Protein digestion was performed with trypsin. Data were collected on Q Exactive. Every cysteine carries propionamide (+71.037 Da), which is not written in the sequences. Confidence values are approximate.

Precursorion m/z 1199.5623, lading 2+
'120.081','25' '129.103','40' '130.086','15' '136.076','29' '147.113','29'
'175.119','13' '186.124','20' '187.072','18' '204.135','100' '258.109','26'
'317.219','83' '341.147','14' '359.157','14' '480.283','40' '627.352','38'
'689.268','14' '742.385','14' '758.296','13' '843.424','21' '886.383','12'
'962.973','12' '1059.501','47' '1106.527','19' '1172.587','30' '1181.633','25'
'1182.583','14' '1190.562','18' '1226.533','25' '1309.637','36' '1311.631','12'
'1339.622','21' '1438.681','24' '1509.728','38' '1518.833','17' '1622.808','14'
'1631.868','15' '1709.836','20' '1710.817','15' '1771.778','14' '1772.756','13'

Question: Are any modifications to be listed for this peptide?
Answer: No modification to report.

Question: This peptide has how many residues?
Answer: Its length is 22 residues.

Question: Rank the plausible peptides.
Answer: ADATDNTSLAEHLSETDFYLGK
Assignment confidence: 0.99

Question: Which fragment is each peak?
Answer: 120.081 (F immonium), 129.103 (y1-H2O), 130.086 (y1-NH3), 136.076 (Y immonium), 147.113 (y1), 186.124 (y2-H2O), 187.072 (b2), 204.135 (y2), 258.109 (b3), 317.219 (y3), 341.147 (b4-H2O), 359.157 (b4), 480.283 (y4), 627.352 (y5), 689.268 (b7), 742.385 (y6), 758.296 (b8-H2O), 843.424 (y7), 886.383 (b17²⁺), 962.973 (y17²⁺), 1059.501 (y9), 1106.527 (y20²⁺), 1172.587 (y10), 1190.562 (parent-H2O²⁺), 1226.533 (b12), 1309.637 (y11), 1339.622 (b13), 1438.681 (y12), 1509.728 (y13), 1622.808 (y14), 1709.836 (y15), 1771.778 (b17)

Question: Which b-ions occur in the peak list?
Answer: b2, b3, b4, b7, b12, b13 and b17.

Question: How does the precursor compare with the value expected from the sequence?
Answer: Since the calculated m/z is 1199.5559, the error works out to +5.3 ppm.